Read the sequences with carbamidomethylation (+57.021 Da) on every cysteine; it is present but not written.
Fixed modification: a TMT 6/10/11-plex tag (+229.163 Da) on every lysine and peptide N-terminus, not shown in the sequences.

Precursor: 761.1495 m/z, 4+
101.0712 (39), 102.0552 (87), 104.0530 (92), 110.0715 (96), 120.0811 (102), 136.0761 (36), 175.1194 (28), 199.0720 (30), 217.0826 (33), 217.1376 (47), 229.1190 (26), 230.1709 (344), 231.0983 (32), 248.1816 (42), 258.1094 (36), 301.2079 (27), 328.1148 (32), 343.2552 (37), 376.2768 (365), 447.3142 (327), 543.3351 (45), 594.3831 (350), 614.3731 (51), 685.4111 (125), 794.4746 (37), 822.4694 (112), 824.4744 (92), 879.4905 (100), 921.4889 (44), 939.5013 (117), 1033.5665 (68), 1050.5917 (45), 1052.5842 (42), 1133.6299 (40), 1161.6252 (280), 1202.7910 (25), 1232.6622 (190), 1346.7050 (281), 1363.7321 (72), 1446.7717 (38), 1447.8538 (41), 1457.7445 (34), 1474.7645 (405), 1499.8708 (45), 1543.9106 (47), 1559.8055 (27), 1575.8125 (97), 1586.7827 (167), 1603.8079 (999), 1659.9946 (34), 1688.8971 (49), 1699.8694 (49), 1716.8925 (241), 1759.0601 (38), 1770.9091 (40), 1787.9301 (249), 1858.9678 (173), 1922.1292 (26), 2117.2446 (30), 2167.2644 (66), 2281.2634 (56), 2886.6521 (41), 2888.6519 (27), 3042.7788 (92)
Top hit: ALEAAHGPGQANQEIAAMIDTEFAK
How sure: 0.99
Theoretical neutral mass: 3040.5694 Da
Precursor error: -0.2 ppm
Cleavages seen: 21 of 24
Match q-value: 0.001
Protein match: TGF-beta-activated kinase 1 and MAP3K7-binding protein 1 (TAB1, Q15750)
Fragment assignments: 376.28 y1; 447.31 y2; 594.38 y3; 824.47 y5; 939.50 y6; 1052.58 y7; 301.21 b1; 543.34 b3; 614.37 b4; 685.41 b5; 822.47 b6; 879.49 b7; 1033.57 b9; 1161.63 b10; 1232.66 b11; 1346.71 b12; 1474.76 b13; 1603.81 b14; 1716.89 b15; 1787.93 b16; 1858.97 b17; 921.49 y6-H2O; 1457.74 b13-NH3; 1586.78 b14-NH3; 1699.87 b15-NH3; 1770.91 b16-NH3; 794.47 a6; 1133.63 a10; 1446.77 a13; 1575.81 a14; 1688.90 a15; 199.07 int. DT-H2O; 217.08 int. DT; 229.12 int. ID; 231.10 int. TE; 258.11 int. QE; 101.07 immonium Q; 102.06 immonium E; 104.05 immonium M; 110.07 immonium H; 120.08 immonium F; 230.17 intact tag

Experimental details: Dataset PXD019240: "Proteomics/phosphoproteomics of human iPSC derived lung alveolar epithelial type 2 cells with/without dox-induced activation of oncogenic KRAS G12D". The specimen is from Homo sapiens. The sample: strain: iPSC line with NKX2-1 GFP and SFTPC tdTomato reporters; material: iPSC-derived alveolar epithelial type 2 cells; genotype: doxycycline-inducible KRAS G12D in AAVS1; extract: whole proteome; tmt mix: doxycycline vs vehicle. Enzyme: trypsin. Analysis was carried out on Q Exactive HF-X. Charge deconvolution was applied to those fragments whose charge was readable.